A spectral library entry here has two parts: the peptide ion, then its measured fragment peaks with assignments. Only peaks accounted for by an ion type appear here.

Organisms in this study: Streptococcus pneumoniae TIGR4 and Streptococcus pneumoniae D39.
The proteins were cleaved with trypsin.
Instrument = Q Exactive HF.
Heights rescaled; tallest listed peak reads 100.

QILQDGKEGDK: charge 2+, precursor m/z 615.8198
86.097 56 imm L/I
130.086 19 y1-NH3
147.113 23 y1
214.156 100 a2
224.139 36 b2-H2O
242.149 41 b2
319.158 18 y3
355.233 11 b3
430.190 25 y4-H2O
495.245 14 y9 2+
607.312 28 precursor-NH3 2+
633.319 41 y6
748.341 38 y7
859.385 25 y8-NH3
989.487 34 y9
Reliability: very strong

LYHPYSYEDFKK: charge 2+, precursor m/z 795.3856
110.072 100 imm H
120.082 9 imm F
129.102 63 y1-H2O
130.086 9 y1-NH3
136.076 24 imm Y
147.113 10 y1
233.128 10 internal PY-CO
235.118 18 internal HP
249.160 9 a2
261.124 8 internal PY
275.207 9 y2
276.170 12 internal FK
293.114 4 internal YE
301.131 10 internal YH
330.143 6 internal PYS-H2O
348.156 11 internal PYS
396.203 34 b3-H2O
414.213 56 b3
422.277 17 y3
495.173 7 internal SYED
537.308 7 y4
640.263 10 internal PYSYE
648.311 10 y10-H2O 2+
916.445 11 y7
1079.486 9 y8
1159.510 5 y9-NH3
1168.497 6 b9
1176.573 53 y9
Reliability: very strong